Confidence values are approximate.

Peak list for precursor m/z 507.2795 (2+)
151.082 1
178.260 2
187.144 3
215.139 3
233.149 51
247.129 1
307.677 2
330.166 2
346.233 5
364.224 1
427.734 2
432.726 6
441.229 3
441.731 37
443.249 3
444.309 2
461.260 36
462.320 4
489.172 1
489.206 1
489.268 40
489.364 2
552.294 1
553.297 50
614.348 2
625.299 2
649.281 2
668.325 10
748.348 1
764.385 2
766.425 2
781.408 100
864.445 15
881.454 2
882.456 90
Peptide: IPENVDITL
Confidence: 90%
Alternatives: LENPVDITL, probability 10%
Modifications: none | Formula: C45H76N10O16 | Theoretical neutral mass: 1012.5441 Da | Mass error: +0.4 ppm | Share of listed intensity explained: 75% | Cleavages seen: 4 of 8 | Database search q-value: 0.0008 | Protein: Large ribosomal subunit protein uL6 (RPL9, P32969) | Location: 12-20 | Taxon: Homo sapiens | Precursor neutral mass: 1012.544 Da
Ions assigned, assuming the first: 215.139 y2-H2O; 233.149 y2; 330.166 int. DIT; 346.233 y3; 443.249 y4-H2O; 461.260 y4; 553.297 b5; 668.325 b6; 764.385 b7-NH3; 781.408 b7; 864.445 b8-H2O; 882.456 b8

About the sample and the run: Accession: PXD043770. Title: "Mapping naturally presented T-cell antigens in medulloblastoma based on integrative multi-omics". The origin of the sample is Homo sapiens. Experimental condition: material: brain tumor tissue; clinical group: medulloblastoma; extract: HLA class I immunoprecipitation (W6/32). There was no protease digestion in this experiment. Acquisition: CID on Orbitrap Fusion Lumos.